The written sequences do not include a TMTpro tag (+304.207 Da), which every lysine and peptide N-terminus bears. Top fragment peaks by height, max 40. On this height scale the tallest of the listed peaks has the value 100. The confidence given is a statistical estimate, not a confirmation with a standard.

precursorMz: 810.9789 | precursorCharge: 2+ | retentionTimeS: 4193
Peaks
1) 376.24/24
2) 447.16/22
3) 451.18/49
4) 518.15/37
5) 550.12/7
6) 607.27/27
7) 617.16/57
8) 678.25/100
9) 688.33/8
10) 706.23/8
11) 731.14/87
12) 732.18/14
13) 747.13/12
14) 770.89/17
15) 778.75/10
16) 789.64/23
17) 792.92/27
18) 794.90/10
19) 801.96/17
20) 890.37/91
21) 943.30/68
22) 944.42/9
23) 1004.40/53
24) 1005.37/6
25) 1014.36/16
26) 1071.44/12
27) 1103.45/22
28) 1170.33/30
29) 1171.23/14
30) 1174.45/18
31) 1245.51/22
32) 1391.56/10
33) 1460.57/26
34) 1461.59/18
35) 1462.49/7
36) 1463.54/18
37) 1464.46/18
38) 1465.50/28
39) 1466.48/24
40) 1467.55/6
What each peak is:
  451.18 y1 +K
  550.12 y2 +V
  607.27 y3 +G
  678.25 y4 +A
  890.37 y6 +PD
  1004.40 y7 +N
  1103.45 y8 +V
  1174.45 y9 +A
  1245.51 y10 +A
  376.24 b1 +A
  447.16 b2 +A
  518.15 b3 +A
  617.16 b4 +V
  731.14 b5 +N
  943.30 b7 +PD
  1014.36 b8 +A
  1071.44 b9 +G
  1170.33 b10 +V
  801.96 precursor-H2O²⁺
  732.18 b5 iso1
  944.42 b7 iso1
  1005.37 y7 iso1
  1171.23 b10 iso1
Top hit: AAAVNPDAGVK
Confidence: 99%
Chemical formula: C59[13C]14H123N15[15N]4O21
Calculated monoisotopic mass: 1619.9492 Da
Matched intensity: 75%
Cleavages seen: 9 of 10
Precursor neutral mass: 1619.943 Da
Stretches of unproven order: P6-D7

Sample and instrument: Sampled organism(s): Bacillus phage SPO1. Experimental condition: material: phage-infected cell lysate; extract: soluble protein after heat treatment (PISA); multiplexed conditions: buffer control, 3′3′-cGAMP 200 µM, 3′3′-cGG 200 µM; heat gradient 48–58 °C. Proteins were proteolysed with trypsin. The instrument in this experiment was Orbitrap Eclipse; ions were fragmented by CID. Fragment masses are of low resolution, good to about 0.5 m/z.